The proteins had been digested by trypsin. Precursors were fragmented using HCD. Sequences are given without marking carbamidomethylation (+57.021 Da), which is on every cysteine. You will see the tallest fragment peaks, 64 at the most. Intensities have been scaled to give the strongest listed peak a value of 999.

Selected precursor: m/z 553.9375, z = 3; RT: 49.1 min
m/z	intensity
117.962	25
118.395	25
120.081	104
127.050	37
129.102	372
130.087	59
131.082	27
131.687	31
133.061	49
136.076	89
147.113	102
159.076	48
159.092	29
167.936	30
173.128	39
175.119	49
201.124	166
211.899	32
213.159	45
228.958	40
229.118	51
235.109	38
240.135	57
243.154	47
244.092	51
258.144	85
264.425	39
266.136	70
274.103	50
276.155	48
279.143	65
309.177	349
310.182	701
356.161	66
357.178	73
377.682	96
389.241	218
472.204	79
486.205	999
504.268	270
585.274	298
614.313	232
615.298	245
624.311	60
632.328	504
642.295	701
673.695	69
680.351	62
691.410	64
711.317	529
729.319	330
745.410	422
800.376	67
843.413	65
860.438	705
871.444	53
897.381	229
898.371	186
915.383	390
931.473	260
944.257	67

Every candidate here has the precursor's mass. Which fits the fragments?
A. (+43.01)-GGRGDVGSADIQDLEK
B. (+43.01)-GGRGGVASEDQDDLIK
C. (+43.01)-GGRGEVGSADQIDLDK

Choose A, (+43.01)-GGRGDVGSADIQDLEK. Matched b and y fragment ions: 12 for A, 1 for B and 1 for C.

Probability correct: 99%
What each peak is:
129.10 → y1-H2O
130.09 → y1-NH3
131.08 → int(SA-CO)
147.11 → y1
159.08 → int(SA)
201.12 → int(DI-CO)
229.12 → int(DI)
244.09 → int(QD)
258.14 → y2-H2O
274.10 → int(SAD)
276.16 → y2
356.16 → b8-H2O 2+
357.18 → int(DIQ)
389.24 → y3
472.20 → int(DIQD)
486.21 → b5
504.27 → y4
585.27 → b6
614.31 → y5-H2O
615.30 → y5-NH3
632.33 → y5
642.30 → b7
711.32 → b8-H2O
745.41 → y6
843.41 → y7-NH3
860.44 → y7
897.38 → b10-H2O
898.37 → b10-NH3
915.38 → b10
931.47 → y8